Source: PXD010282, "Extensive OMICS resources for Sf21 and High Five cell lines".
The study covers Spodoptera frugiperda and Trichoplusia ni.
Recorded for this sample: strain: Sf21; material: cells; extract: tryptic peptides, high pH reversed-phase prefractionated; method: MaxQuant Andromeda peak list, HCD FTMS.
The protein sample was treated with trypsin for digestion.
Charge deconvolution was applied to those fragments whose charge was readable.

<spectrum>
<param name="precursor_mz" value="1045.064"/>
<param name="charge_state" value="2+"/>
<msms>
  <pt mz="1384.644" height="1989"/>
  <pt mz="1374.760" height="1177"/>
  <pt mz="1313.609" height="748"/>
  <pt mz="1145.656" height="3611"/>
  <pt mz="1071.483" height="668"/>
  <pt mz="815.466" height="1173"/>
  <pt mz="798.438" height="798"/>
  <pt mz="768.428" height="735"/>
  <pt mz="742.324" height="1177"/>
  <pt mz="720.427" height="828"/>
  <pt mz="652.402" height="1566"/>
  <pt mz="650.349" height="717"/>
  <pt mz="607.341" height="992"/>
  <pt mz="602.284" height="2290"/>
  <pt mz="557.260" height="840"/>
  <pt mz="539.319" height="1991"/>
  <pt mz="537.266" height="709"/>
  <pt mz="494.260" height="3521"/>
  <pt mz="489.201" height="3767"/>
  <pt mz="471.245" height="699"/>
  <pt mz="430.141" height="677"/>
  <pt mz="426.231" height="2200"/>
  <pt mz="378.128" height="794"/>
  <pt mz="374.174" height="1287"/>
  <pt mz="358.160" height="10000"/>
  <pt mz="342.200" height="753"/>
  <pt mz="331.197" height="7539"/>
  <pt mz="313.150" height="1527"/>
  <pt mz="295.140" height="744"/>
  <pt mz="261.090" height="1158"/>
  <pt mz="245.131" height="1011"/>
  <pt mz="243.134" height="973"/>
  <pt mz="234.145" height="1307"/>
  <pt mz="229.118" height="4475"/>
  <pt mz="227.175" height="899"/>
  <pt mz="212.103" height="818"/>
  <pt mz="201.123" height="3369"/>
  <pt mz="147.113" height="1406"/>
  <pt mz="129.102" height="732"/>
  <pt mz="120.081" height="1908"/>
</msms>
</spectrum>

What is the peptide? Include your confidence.
DLEMLLTQPNTLLLYPSK
Certainty: almost certain

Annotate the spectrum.
129.102 = y_1-H2O; 147.113 = y_1; 201.123 = a_2; 212.103 = internal PN; 227.175 = internal LL; 229.118 = b_2; 234.145 = y_2; 243.134 = internal LE; 245.131 = internal ML; 261.090 = internal EM; 295.140 = internal PNT-H2O; 313.150 = internal PNT; 331.197 = y_3; 358.160 = b_3; 374.174 = internal LEM; 426.231 = internal PNTL; 489.201 = b_4; 494.260 = y_4; 539.319 = internal PNTLL; 602.284 = b_5; 607.341 = y_5; 652.402 = internal PNTLLL; 720.427 = y_6; 1145.656 = y_10; 1374.760 = y_12

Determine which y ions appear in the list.
y1, y2, y3, y4, y5, y6, y10 and y12.

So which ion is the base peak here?
m/z 358.160 is b_3: the first 3 residues (DLE), charge 1+.